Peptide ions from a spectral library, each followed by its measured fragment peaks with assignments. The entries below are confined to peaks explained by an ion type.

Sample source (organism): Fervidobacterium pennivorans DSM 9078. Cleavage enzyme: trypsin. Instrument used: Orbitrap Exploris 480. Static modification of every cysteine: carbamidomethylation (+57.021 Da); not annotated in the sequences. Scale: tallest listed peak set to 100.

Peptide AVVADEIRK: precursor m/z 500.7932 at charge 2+
(129.102; 100) y1-H2O
(143.118; 57) a2
(171.113; 41) b2
(731.404; 41) y6
(830.470; 37) y7
(147.113; 27) y1
(130.086; 23) y1-NH3
(660.365; 22) y5
(415.740; 11) y7++
(270.181; 7) b3
(416.300; 6) y3
Match probability: 99%

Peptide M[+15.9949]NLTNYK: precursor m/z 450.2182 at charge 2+
(129.102; 100) y1-H2O
(147.113; 47) y1
(136.076; 46) Imm-Y
(525.267; 39) y4
(130.086; 26) y1-NH3
(310.176; 22) y2
(424.215; 21) y3
(262.085; 17) b2
(638.347; 16) y5
(752.399; 15) y6
(311.172; 13) b3-CH4SO
(526.264; 13) b5-CH4SO
(407.197; 10) y3-NH3
Match probability: 99%

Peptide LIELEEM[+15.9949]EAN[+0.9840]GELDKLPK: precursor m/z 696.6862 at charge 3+
(199.180; 100) a2
(244.165; 46) y2
(227.176; 32) b2
(129.102; 29) y1-H2O
(1014.547; 24) y9
(899.522; 16) y8
(356.219; 12) b3
(147.113; 12) y1
(1085.586; 12) y10
(388.117; 11) int(EEM[+15.9949]-H2O)
(931.442; 8) y16++
(226.155; 8) y2-H2O
(1214.627; 7) y11
(372.176; 6) int(ELE)
(922.436; 5) y16-H2O++
(406.126; 5) int(EEM[+15.9949])
(866.922; 5) y15++
(713.459; 5) y6
(810.378; 4) y14++
(357.253; 4) y3
(354.166; 4) int(ELE-H2O)
(130.086; 4) y1-NH3
(736.850; 4) y13-H2O++
(600.373; 4) y5
Match probability: 99%